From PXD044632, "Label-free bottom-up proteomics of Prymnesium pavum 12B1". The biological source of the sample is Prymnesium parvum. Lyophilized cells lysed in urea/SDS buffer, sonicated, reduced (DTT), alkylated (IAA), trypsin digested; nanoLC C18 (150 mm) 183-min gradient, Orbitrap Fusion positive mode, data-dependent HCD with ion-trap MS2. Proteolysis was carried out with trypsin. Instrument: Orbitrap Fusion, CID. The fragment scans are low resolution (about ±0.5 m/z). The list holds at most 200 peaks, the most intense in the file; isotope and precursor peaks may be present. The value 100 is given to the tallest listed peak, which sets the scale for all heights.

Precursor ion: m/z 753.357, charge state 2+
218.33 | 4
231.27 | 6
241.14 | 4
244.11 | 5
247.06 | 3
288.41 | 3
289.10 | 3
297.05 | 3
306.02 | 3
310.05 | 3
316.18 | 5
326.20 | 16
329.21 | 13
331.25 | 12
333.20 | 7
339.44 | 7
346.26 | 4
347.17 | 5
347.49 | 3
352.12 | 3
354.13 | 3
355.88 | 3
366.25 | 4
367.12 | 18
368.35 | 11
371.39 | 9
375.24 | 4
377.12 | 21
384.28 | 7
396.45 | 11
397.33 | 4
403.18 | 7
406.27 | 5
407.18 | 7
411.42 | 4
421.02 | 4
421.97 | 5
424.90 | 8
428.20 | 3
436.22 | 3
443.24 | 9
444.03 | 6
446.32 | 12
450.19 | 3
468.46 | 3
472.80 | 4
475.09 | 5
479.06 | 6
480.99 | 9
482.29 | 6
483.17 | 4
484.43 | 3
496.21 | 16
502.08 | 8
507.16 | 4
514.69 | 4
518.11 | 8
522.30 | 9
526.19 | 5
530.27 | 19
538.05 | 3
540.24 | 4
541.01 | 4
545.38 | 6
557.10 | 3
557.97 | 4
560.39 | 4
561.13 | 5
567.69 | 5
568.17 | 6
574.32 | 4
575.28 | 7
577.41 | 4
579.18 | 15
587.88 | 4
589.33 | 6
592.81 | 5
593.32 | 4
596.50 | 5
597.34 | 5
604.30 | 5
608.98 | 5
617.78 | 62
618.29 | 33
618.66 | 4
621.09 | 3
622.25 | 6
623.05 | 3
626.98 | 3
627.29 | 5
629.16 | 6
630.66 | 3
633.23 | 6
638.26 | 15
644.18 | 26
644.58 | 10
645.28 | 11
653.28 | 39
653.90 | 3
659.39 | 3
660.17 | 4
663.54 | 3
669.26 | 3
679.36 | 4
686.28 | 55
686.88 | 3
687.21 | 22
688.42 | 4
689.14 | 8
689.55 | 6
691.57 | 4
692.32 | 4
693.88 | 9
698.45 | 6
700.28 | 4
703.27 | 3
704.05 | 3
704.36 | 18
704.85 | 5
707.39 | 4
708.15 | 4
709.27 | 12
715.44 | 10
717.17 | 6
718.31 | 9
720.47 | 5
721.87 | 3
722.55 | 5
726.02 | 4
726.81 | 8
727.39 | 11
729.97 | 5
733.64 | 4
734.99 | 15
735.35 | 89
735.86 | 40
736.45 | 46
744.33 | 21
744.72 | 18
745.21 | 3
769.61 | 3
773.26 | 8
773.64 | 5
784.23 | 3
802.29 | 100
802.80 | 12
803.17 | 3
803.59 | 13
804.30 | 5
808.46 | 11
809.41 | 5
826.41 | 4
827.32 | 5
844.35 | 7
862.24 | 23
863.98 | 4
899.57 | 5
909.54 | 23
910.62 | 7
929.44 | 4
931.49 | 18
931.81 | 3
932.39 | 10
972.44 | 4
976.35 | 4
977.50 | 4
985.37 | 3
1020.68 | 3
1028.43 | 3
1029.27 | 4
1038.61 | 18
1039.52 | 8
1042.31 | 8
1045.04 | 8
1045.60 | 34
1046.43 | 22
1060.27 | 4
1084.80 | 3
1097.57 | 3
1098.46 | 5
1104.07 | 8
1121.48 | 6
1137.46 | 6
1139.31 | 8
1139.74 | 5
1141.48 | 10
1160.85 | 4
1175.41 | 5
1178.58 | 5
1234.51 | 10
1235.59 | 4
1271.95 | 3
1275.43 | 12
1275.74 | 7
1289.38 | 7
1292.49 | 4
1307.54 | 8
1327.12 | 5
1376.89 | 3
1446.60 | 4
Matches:
* EAAPVETSM[Oxidation]QVEAK [99%]
Calculated mass: 1504.7079 Da
Explained intensity: 18%
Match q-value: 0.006
From protein: Uncharacterized protein (AB1Y20_022196, A0AB34JHP2)
Position in protein: 99-112
Organism: Prymnesium parvum
Observed mass: 1504.699 Da
Order not shown by the fragments: S8-M9, E12-K14
What each peak is: 347.17 [y3], 446.32 [y4], 574.32 [y5], 808.46 [y7], 909.54 [y8], 1038.61 [y9], 1137.46 [y10], 1234.51 [y11], 617.78 [y11(2+)], 653.28 [y12(2+)], 689.14 [y13(2+)], 698.45 [b7], 329.21 [y3-H2O], 704.36 [y6-NH3], 450.19 [b5-H2O], 579.18 [b6-H2O], 1141.48 [b11-H2O], 244.11 [a3], 744.33 [p-H2O(2+)], 809.41 [y7 13C], 910.62 [y8 13C], 1039.52 [y9 13C], 1235.59 [y11 13C]